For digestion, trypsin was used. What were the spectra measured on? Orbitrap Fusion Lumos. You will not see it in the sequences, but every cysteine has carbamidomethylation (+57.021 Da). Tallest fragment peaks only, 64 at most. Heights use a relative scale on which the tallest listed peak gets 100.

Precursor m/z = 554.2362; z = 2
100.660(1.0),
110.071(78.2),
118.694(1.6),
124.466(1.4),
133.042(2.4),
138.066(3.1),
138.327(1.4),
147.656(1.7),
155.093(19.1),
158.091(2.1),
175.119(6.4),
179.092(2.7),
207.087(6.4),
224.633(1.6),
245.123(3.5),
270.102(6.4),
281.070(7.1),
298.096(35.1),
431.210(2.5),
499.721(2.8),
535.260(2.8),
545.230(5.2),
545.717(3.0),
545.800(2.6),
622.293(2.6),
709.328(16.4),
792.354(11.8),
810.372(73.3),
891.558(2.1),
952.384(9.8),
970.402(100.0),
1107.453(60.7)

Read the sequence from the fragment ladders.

Since the precursor at m/z 554.2362 has charge 2+, its neutral mass is 1106.458 Da.

Beginning at water plus a proton (19.018), read the y ions from the C-terminus:
y1 175.119: +156.101 = R
y(n) 535.260: +360.141 = an unassigned stretch
y(n) 622.293: +87.033 = S
y(n) 709.328: +87.035 = S
y(n) 810.372: +101.044 = T
y(n) 970.402: +160.030 = C(+57.02)
MH+ exceeds the last y ion by 137.06, corresponding to H

Result: HCTSS<gap 360.141>R, incomplete where a mass is shown.

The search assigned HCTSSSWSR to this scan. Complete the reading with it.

SWS accounts for the 360.141 gap (calc. 360.143).
Peptide mass: 1106.456 Da (calculated).

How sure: 0.99
Ion assignments:
110.071	imm. H
133.042	imm. C(cam)
158.091	y1-NH3+
175.119	y1+
245.123	y2-NH3+
270.102	a2+
298.096	b2+
535.260	y4+
545.230	parent-H2O++
545.717	parent-NH3++
622.293	y5+
709.328	y6+
810.372	y7+
952.384	y8-H2O+
970.402	y8+